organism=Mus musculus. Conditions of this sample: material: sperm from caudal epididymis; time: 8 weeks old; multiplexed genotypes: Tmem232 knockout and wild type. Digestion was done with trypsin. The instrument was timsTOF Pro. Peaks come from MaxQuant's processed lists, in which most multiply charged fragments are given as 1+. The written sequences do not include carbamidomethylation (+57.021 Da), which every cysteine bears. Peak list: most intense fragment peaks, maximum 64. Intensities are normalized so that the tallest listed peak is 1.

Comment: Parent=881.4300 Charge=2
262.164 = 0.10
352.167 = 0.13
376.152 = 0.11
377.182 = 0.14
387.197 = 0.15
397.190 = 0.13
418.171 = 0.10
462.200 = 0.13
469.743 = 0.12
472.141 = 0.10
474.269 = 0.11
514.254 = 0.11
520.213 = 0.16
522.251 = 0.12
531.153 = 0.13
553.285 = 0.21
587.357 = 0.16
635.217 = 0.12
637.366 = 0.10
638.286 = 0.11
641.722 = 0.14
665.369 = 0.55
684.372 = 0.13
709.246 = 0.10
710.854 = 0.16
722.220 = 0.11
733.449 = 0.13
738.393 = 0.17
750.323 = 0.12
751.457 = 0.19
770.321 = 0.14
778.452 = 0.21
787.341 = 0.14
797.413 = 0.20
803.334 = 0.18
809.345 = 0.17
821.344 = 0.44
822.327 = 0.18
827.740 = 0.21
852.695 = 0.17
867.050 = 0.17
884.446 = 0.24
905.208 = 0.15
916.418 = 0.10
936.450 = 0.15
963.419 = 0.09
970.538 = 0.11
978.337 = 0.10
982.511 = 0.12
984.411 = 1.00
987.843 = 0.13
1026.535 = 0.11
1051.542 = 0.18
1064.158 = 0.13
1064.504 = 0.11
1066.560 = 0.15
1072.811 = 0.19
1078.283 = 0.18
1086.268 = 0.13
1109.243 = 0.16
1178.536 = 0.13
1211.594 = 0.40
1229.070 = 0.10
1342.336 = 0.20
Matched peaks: 821.344 (y7), 984.411 (y8), 665.369 (b6), 778.452 (b7), 803.334 (y7-H2O), 387.197 (b4-H2O), 637.366 (a6)
Suggested sequence: GSLFFLLYGEECAQK 60%
Observed mass: 1760.845 Da